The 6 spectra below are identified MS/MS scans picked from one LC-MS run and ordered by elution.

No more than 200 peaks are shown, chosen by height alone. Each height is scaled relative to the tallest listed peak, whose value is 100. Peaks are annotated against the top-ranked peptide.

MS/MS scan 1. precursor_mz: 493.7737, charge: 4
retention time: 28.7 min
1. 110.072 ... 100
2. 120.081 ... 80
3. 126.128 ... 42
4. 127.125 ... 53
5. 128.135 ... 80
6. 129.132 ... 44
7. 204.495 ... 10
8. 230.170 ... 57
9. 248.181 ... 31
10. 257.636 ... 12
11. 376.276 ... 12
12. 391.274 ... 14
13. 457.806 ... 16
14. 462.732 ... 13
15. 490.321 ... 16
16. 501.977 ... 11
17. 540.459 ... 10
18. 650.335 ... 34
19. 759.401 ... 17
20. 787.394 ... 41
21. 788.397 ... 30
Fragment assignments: imm. H at 110.072, tag reporter at 128.135, imm. F at 120.081, intact tag at 230.170, tag reporter at 127.125, tag reporter at 129.132, tag reporter at 126.128, b5 at 787.394, b4 at 650.335, b5 13C at 788.397, a5 at 759.401, y2 at 490.321, b6++ at 462.732, y1 at 376.276
ID: [TMT6plex]-AAYDHHLGLFQNK[TMT6plex], probability 90%
Modified residues: a TMT 6/10/11-plex tag on the N-terminus and a TMT 6/10/11-plex tag on K13
Monoisotopic mass: 1971.0732 Da
Share of listed intensity explained: 86%
Residues the ladder does not order: A1-D4, L7-Q11

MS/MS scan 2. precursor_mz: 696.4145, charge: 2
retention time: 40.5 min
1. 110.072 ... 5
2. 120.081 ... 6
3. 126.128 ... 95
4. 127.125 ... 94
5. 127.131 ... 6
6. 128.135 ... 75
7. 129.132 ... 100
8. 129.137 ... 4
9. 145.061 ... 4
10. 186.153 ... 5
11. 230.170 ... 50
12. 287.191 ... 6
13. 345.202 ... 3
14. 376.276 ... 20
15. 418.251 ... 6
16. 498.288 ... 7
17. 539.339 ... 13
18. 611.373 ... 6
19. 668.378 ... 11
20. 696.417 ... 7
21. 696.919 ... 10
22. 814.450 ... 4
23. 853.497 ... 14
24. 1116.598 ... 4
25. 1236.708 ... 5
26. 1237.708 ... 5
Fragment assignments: tag reporter at 129.132, tag reporter at 126.128, tag reporter at 127.125, tag reporter at 128.135, intact tag at 230.170, y1 at 376.276, b7 at 853.497, y2 at 539.339, y3 at 668.378, precursor++ 13C at 696.919, precursor++ at 696.417, b4 at 498.288, tag reporter at 127.131, b1 at 287.191, b5 at 611.373, tag reporter at 129.137
ID: [TMT6plex]-GPGGLLEYK[TMT6plex], probability 99%
Modified residues: a TMT 6/10/11-plex tag on the N-terminus and a TMT 6/10/11-plex tag on K9
Monoisotopic mass: 1390.8226 Da
Share of listed intensity explained: 91%
Residues the ladder does not order: P2-G4

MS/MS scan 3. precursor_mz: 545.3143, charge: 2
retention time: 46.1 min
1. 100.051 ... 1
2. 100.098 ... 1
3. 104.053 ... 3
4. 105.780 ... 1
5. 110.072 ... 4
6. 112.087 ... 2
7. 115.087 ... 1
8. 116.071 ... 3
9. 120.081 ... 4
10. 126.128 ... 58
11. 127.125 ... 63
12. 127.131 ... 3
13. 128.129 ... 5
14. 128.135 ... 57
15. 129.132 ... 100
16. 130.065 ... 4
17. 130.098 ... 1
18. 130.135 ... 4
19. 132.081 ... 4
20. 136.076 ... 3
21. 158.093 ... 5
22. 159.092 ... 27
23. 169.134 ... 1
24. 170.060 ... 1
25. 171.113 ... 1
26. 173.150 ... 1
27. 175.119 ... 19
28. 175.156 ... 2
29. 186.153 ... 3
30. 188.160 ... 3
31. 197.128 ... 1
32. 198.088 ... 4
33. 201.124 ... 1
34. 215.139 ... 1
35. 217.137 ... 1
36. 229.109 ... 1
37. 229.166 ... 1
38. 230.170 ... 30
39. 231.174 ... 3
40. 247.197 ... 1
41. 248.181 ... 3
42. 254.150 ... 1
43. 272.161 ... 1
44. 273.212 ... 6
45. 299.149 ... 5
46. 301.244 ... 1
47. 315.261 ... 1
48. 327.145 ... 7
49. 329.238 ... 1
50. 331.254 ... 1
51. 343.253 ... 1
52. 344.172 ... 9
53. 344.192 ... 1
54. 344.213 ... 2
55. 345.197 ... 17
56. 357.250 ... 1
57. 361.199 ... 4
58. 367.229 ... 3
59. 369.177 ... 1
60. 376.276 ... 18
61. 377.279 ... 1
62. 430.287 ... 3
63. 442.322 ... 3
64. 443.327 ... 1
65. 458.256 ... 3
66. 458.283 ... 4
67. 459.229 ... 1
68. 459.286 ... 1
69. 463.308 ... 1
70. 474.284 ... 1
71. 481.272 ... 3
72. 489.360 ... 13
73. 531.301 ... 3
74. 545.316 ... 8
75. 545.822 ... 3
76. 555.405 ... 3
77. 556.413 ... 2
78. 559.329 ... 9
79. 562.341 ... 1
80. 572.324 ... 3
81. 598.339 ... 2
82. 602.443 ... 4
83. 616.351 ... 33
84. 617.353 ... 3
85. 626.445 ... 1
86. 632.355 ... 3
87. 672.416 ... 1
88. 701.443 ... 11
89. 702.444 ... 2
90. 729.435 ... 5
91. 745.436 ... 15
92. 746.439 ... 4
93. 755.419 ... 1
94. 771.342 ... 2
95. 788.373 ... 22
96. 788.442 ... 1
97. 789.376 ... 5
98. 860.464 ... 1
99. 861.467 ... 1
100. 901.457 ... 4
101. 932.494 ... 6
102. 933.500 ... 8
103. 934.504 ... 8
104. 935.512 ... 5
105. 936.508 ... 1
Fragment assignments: tag reporter at 129.132, tag reporter at 127.125, tag reporter at 126.128, tag reporter at 128.135, b4 at 616.351, intact tag at 230.170, imm. W at 159.092, y1 at 175.119, b1 at 345.197, y6 at 745.436, a5 at 701.443, y2-NH3 at 344.172, b3 at 559.329, precursor++ at 545.316, tag reporter at 128.129, b5 at 729.435, y1-NH3 at 158.093, tag reporter at 130.135, y2 at 361.199, b2 at 458.283, y6 13C at 746.439, b4 13C at 617.353, tag reporter at 127.131, y5 at 632.355, y4 at 531.301, intact tag 13C at 231.174, precursor++ 13C at 545.822, a2 at 430.287, imm. R-NH3 at 112.087, b4-H2O at 598.339, a5 13C at 702.444, int(LT-H2O) at 197.128, int(LTG) at 272.161, int(LT) at 215.139, b2 13C at 459.286, y3 at 474.284, int(GI) at 171.113, int(LTG-H2O) at 254.150
ID: [TMT6plex]-DLTGIWR, probability 99%
Modified residues: a TMT 6/10/11-plex tag on the N-terminus
Monoisotopic mass: 1088.6181 Da
Share of listed intensity explained: 71%
Residues the ladder does not order: none

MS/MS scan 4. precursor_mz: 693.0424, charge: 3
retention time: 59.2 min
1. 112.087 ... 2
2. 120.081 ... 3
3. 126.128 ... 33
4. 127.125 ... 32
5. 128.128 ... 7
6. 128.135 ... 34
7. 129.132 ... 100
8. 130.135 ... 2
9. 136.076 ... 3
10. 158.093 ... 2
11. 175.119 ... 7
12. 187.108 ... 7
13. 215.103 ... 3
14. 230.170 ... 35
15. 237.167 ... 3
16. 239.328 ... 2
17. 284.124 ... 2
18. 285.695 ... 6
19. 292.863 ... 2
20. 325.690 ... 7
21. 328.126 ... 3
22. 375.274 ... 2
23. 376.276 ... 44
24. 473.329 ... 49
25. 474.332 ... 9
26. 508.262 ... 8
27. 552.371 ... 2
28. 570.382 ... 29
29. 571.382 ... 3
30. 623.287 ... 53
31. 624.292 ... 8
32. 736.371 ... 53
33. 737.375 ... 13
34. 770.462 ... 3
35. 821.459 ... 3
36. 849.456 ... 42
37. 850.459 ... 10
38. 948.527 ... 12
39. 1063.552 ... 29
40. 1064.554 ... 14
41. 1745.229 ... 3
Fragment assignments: tag reporter at 129.132, b3 at 623.287, b4 at 736.371, y2 at 473.329, y1 at 376.276, b5 at 849.456, intact tag at 230.170, tag reporter at 128.135, tag reporter at 126.128, tag reporter at 127.125, y3 at 570.382, b7 at 1063.552, b7 13C at 1064.554, b4 13C at 737.375, b6 at 948.527, b5 13C at 850.459, y2 13C at 474.332, b2 at 508.262, b3 13C at 624.292, tag reporter at 128.128, int(VS) at 187.108, y3++ at 285.695, a5 at 821.459, imm. Y at 136.076, int(VD) at 215.103, y3 13C at 571.382, y2++ at 237.167, tag reporter at 130.135, y3-H2O at 552.371
ID: [TMT6plex]-YDDILVDVSGSNPPK[TMT6plex], probability 99%
Modified residues: a TMT 6/10/11-plex tag on the N-terminus and a TMT 6/10/11-plex tag on K15
Monoisotopic mass: 2076.1145 Da
Share of listed intensity explained: 94%
Residues the ladder does not order: Y1-D2, V8-N12

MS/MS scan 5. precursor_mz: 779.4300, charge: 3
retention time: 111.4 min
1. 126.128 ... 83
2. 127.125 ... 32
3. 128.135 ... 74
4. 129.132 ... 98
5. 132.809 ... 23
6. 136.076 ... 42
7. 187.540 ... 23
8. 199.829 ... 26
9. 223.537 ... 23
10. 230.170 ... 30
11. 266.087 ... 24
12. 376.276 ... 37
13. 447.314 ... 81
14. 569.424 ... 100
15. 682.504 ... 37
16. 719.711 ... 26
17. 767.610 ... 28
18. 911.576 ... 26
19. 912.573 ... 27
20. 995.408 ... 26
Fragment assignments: b3 at 569.424, tag reporter at 129.132, tag reporter at 126.128, y2 at 447.314, tag reporter at 128.135, imm. Y at 136.076, y1 at 376.276, b4 at 682.504, tag reporter at 127.125, intact tag at 230.170, b6 13C at 912.573, b6 at 911.576
ID: [TMT6plex]-LIILNDYDQVSEWAAK[TMT6plex], probability 90%
Modified residues: a TMT 6/10/11-plex tag on the N-terminus and a TMT 6/10/11-plex tag on K16
Monoisotopic mass: 2335.2829 Da
Share of listed intensity explained: 77%
Residues the ladder does not order: L1-I3, N5-D6, Y7-A14

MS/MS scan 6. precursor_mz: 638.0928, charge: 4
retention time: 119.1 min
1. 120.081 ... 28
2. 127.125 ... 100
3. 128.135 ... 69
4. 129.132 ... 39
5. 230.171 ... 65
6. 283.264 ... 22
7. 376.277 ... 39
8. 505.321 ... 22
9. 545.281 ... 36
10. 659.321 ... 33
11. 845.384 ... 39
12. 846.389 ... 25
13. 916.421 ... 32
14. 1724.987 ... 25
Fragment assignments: tag reporter at 127.125, tag reporter at 128.135, intact tag at 230.171, b6 at 845.384, tag reporter at 129.132, y1 at 376.277, b3 at 545.281, b4 at 659.321, b7 at 916.421, imm. F at 120.081, b6 13C at 846.389, y2 at 505.321
ID: [TMT6plex]-AEDNADALALVFETLNQEK[TMT6plex], probability 90%
Modified residues: a TMT 6/10/11-plex tag on the N-terminus and a TMT 6/10/11-plex tag on K19
Monoisotopic mass: 2548.3426 Da
Share of listed intensity explained: 92%
Residues the ladder does not order: A1-D3, A5-D6, L8-Q17

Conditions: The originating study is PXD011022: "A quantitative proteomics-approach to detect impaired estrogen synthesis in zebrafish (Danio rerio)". This one is from Danio rerio. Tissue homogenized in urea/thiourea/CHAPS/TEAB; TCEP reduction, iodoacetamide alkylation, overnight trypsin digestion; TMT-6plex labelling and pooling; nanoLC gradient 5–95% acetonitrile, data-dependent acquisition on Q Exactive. Proteolytic enzyme: trypsin. The mass spectrometer used for acquisition was Q Exactive.